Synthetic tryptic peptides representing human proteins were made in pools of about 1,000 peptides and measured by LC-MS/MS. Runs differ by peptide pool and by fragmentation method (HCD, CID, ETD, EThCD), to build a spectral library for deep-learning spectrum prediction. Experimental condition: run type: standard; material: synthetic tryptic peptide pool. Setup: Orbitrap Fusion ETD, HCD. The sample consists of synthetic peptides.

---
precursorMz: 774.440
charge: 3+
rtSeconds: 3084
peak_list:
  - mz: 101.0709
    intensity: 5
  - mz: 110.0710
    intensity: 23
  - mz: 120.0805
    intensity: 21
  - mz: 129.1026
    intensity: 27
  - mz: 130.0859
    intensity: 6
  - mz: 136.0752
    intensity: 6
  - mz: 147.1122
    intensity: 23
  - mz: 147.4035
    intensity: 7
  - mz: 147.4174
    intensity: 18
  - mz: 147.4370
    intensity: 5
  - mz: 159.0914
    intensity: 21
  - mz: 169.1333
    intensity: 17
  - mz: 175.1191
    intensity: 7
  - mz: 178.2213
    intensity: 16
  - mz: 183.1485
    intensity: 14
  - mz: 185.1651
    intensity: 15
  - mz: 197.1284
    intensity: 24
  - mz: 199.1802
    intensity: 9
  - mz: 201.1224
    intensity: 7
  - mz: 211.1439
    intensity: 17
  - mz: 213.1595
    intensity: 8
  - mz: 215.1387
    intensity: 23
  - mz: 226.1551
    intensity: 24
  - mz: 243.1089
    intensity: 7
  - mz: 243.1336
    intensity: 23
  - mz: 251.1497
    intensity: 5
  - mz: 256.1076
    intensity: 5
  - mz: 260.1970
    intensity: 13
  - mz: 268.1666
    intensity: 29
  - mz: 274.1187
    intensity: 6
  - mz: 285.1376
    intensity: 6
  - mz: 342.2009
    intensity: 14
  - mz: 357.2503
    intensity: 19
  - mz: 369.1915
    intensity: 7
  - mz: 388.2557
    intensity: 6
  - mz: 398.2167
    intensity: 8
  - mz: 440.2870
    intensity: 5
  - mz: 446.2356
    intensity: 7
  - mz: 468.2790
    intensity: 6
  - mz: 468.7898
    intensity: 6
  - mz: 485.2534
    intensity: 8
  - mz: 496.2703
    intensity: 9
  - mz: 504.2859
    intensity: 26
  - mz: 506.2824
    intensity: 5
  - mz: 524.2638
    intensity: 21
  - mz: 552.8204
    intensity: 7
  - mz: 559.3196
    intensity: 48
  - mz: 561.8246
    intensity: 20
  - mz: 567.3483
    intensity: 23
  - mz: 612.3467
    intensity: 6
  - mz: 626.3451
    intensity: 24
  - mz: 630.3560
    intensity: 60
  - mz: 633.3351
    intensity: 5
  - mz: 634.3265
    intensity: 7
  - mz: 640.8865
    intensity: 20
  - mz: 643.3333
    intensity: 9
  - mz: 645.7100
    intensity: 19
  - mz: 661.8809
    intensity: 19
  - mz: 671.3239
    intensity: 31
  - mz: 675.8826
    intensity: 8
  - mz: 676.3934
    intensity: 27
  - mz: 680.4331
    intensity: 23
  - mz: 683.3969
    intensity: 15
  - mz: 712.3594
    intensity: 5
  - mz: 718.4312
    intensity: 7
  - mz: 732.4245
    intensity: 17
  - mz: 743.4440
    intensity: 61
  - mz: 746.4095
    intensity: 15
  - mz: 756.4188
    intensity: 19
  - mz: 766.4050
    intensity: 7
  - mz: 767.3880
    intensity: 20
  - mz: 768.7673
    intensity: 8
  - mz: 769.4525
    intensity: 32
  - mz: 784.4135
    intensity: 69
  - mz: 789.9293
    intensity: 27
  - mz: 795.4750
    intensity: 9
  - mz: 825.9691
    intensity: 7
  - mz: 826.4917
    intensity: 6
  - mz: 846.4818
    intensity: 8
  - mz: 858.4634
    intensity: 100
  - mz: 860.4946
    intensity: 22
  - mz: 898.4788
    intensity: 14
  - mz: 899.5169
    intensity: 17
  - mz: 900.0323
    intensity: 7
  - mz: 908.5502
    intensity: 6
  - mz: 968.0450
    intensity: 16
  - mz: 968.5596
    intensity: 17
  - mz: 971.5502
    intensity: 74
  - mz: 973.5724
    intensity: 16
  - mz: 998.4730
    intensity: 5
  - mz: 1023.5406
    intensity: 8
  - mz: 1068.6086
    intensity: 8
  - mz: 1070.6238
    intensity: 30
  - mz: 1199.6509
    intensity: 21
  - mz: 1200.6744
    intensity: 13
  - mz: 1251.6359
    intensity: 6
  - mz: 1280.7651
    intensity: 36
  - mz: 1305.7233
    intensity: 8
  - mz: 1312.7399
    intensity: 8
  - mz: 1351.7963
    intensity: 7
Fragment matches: 147.1122: y1 +K, 260.1970: y2 +L, 388.2557: y3 +Q, 559.3196: y5 +GN, 630.3560: y6 +A, 743.4440: y7 +L, 858.4634: y8 +D, 971.5502: y9 +L, 1070.6238: y10 +V, 1199.6509: y11 +E, 1312.7399: y12 +L, 769.4525: y14^2 +PK, 899.5169: y16^2 +FL, 968.0450: y17^2 +H, 645.7100: y17^3, 683.3969: y18^3 +L, 274.1187: b2 +WS, 524.2638: b4 +LH, 671.3239: b5 +F, 784.4135: b6 +L, 561.8246: b9^2 +PKL, 626.3451: b10^2 +E, 675.8826: b11^2 +V, 732.4245: b12^2 +L, 789.9293: b13^2 +D, 846.4818: b14^2 +L, 129.1026: y1-H2O, 130.0859: y1-NH3, 243.1336: y4-NH3^2, 256.1076: b2-H2O, 369.1915: b3-H2O, 766.4050: b6-H2O, 496.2703: b8-H2O^2, 552.8204: b9-H2O^2, 643.3333: a5, 756.4188: a6, 768.7673: precursor-NH3^3, 183.1485: int LP-CO, 185.1651: int VL-CO, 201.1224: int SL, 211.1439: int LP, 213.1595: int VL, 226.1551: int PK, 243.1089: int NQ, 251.1497: int LH, 285.1376: int HF, 342.2009: int LEV, 398.2167: int LHF, 468.2790: int PKLE, 485.2534: int SLHF, 567.3483: int PKLEV, 680.4331: int PKLEVL, 101.0709: imm. Q, 110.0710: imm. H, 120.0805: imm. F, 159.0914: imm. W, 900.0323: y16^2+i, 968.5596: y17^2+i, 1200.6744: y11+i
Top hit: WSLHFLPKLEVLDLAGNQLK (99%)
Modified residues: none
Elemental formula: C110H173N27O28
Matched intensity: 70%
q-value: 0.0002
Neutral mass: 2320.298 Da
Peptide ends: one end was not made by the enzyme
Order not fixed by the main ion series: W1-S2, P7-K8, G16-N17